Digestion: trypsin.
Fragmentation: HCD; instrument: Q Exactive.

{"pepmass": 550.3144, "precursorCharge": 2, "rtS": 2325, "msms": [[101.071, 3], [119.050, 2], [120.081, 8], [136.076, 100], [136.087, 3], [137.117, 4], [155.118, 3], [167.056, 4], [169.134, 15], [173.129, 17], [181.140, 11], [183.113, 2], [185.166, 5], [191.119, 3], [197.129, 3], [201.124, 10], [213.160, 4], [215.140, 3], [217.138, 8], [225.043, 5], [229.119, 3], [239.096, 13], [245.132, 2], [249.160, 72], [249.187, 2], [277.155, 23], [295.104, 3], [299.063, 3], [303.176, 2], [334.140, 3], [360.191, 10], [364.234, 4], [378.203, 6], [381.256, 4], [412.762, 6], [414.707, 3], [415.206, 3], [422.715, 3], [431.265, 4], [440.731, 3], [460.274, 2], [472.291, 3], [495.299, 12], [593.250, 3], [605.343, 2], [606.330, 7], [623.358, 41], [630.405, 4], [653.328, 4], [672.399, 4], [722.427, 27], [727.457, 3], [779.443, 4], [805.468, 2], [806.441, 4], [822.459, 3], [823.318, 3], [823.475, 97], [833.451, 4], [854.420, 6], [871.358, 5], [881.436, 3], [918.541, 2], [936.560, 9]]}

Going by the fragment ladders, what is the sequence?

Neutral precursor mass: 1098.614 Da, from m/z 550.3144 at charge 2+.

y ladder from the C-terminus, baseline water + proton = 19.018:
y1 181.140: +162.122 = R(+6.02)
y3 381.256: +200.116 = tentatively L/I + S, or T + V, order unknown
y4 495.299: +114.043 = N
y5 623.358: +128.059 = Q
y6 722.427: +99.069 = V
y7 823.475: +101.048 = T
y8 936.560: +113.085 = L/I
MH+ exceeds the last y ion by 163.06, corresponding to Y

Stepping through the b ions from the N-terminus, beginning from a proton (1.007):
b2 277.155: +276.148 = tentatively L/I + Y, order unknown
b3 378.203: +101.048 = T

Putting the steps together: YLTVQN[200.116 Da]R(+6). This is not a full sequence. Any L could be I.

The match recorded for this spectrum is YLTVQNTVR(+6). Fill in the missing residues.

TV accounts for the 200.116 gap (calc. 200.116).
Total: 1098.613 Da calculated, 1098.614 Da from the precursor.

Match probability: 99%
Identified fragments: 181.140 [y1], 381.256 [y3], 495.299 [y4], 623.358 [y5], 722.427 [y6], 823.475 [y7], 936.560 [y8], 277.155 [b2], 378.203 [b3], 364.234 [y3-NH3], 605.343 [y5-H2O], 606.330 [y5-NH3], 303.176 [y5-H2O++], 805.468 [y7-H2O], 806.441 [y7-NH3], 918.541 [y8-H2O], 460.274 [y8-NH3++], 360.191 [b3-H2O], 249.160 [a2], 173.129 [internal TV-CO], 183.113 [internal TV-H2O], 197.129 [internal LT-H2O], 201.124 [internal TV], 215.140 [internal LT], 101.071 [imm Q], 136.076 [imm Y]